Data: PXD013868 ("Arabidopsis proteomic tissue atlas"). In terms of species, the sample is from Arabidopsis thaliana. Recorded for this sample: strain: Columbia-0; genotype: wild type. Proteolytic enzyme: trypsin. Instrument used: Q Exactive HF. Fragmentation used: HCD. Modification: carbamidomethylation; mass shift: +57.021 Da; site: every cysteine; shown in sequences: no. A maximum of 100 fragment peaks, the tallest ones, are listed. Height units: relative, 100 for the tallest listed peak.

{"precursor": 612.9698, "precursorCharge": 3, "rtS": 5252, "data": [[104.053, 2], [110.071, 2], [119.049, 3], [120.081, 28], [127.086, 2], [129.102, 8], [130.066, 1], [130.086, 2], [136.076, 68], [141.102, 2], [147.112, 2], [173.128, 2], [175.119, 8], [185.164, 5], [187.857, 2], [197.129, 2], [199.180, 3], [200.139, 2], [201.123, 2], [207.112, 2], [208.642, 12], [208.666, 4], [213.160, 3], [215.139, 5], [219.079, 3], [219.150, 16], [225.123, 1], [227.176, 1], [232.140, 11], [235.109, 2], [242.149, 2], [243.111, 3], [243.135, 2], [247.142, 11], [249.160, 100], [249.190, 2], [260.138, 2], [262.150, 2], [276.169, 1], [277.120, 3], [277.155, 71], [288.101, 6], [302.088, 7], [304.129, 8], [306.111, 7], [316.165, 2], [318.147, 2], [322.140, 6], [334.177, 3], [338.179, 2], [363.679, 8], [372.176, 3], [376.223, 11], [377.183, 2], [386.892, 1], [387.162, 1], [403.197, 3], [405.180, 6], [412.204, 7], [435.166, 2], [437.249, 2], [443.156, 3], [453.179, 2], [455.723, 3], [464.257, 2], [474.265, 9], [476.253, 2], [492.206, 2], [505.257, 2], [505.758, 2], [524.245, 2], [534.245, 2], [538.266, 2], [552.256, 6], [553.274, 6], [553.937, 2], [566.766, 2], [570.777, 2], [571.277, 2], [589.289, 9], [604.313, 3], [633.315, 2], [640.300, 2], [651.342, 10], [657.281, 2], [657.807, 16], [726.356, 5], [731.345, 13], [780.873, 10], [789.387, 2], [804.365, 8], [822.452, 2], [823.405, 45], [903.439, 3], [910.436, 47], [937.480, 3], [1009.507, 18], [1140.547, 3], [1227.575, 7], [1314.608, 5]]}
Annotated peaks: 175.119 y1 +R, 232.140 y2 +G, 474.265 y4 +LE, 589.289 y5 +D, 726.356 y6 +H, 363.679 y6^2+, 823.405 y7 +P, 412.204 y7^2+, 910.436 y8 +S, 455.723 y8^2+, 1009.507 y9 +V, 505.257 y9^2+, 1140.547 y10 +M, 570.777 y10^2+, 1227.575 y11 +S, 1314.608 y12 +S, 657.807 y12^2+, 731.345 y13^2+ +F, 780.873 y14^2+ +V, 277.155 b2 +YL, 376.223 b3 +V, 571.277 y5-H2O, 403.197 y7-H2O^2+, 249.160 a2, 185.164 int(LV-CO), 207.112 int(FS-CO), 213.160 int(LV), 215.139 int(LE-CO), 219.079 int(SM), 219.150 int(VF-CO), 225.123 int(LE-H2O), 235.109 int(FS), 243.135 int(LE), 247.142 int(VF), 288.101 int(SSM-H2O), 304.129 int(FSS-H2O), 306.111 int(SSM), 316.165 int(VFS-H2O), 318.147 int(SMV), 322.140 int(FSS), 334.177 int(VFS), 405.180 int(SSMV), 453.179 int(FSSM), 104.053 M immonium, 110.071 H immonium, 120.081 F immonium, 136.076 Y immonium, 505.758 y9^2+ isotope
Best hit: YLVFSSMVSPHDLEGR, 0.99
Modified residues: none | Chemical formula: C82H125N21O25S | Calculated monoisotopic mass: 1835.8876 Da | Mass error: -0.0 ppm | Intensity explained: 80% | Backbone bonds with an ion: 13 of 15 | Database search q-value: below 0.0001